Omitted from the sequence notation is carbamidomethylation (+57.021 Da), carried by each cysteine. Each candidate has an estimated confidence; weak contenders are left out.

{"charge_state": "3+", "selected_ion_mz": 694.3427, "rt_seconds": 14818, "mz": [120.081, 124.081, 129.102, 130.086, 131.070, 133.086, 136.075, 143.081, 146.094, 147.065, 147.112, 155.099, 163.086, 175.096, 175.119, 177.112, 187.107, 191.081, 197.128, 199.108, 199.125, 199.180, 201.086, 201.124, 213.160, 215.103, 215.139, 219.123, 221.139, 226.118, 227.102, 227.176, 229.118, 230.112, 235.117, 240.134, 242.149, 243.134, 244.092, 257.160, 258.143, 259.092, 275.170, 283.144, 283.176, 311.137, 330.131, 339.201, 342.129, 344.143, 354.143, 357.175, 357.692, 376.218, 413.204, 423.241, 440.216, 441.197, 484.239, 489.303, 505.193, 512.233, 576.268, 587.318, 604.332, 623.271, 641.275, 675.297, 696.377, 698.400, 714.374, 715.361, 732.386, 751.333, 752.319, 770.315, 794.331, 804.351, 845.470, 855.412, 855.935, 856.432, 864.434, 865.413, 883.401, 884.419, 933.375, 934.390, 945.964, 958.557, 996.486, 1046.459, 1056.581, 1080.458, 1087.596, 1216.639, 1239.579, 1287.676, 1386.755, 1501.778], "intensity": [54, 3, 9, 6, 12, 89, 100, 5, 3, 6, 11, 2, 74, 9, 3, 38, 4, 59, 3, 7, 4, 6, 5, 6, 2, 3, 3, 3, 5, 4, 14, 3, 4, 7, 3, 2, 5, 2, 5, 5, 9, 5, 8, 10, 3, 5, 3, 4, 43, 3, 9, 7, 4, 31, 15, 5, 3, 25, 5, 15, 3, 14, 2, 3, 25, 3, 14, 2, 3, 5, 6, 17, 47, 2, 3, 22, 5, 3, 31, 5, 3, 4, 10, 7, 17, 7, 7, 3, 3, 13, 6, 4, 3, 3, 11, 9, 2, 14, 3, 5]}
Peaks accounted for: 147.112 -> y1+ +K, 275.170 -> y2+ +Q, 376.218 -> y3+ +T, 489.303 -> y4+ +I, 604.332 -> y5+ +D, 732.386 -> y6+ +Q, 845.470 -> y7+ +I, 423.241 -> y7++, 958.557 -> y8+ +L, 1087.596 -> y9+ +E, 1216.639 -> y10+ +E, 1287.676 -> y11+ +A, 1386.755 -> y12+ +V, 1501.778 -> y13+ +D, 864.434 -> y15++ +PE, 945.964 -> y16++ +Y, 191.081 -> b1+ +[Carbamyl]-F, 354.143 -> b2+ +Y, 794.331 -> b6+, 129.102 -> y1-H2O+, 130.086 -> y1-NH3+, 257.160 -> y2-H2O+, 258.143 -> y2-NH3+, 714.374 -> y6-H2O+, 715.361 -> y6-NH3+, 357.692 -> y6-H2O++, 855.935 -> y15-NH3++, 163.086 -> a1+, 187.107 -> int(DV-CO), 197.128 -> int(IT-H2O), 199.108 -> int(PE-CO), 199.180 -> int(LI-CO), 201.086 -> int(AE), 201.124 -> int(DI-CO), 215.103 -> int(DV), 215.139 -> int(IT), 227.102 -> int(PE), 227.176 -> int(LI), 229.118 -> int(DI), 230.112 -> int(TQ), 242.149 -> int(IQ), 243.134 -> int(EL), 244.092 -> int(QD), 259.092 -> int(EE), 330.131 -> int(AEE), 342.129 -> int(PED), 344.143 -> int(EDV), 357.175 -> int(IQD), 441.197 -> int(PEDV), 505.193 -> int(YPED), 512.233 -> int(PEDVA), 641.275 -> int(PEDVAE), 120.081 -> immonium F, 136.075 -> immonium Y, 856.432 -> y15-NH3++ isotope
Assignment: [Carbamyl]-FYPEDVAEELIQDITQK
Confidence: 0.90
Monoisotopic mass: 2080.0001 Da | Share of listed intensity explained: 70% | Backbone bonds with an ion: 15 of 16 | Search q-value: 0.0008 | From protein: Ezrin (EZR, P15311)

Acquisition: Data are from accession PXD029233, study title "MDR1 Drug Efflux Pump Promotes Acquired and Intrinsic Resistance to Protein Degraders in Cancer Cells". Material from Homo sapiens was analysed. Sample conditions: strain: SUM159; material: cancer cells; resistance: MZ1-resistant; extract: total proteome. Proteolysis: trypsin. Fragmentation used: HCD.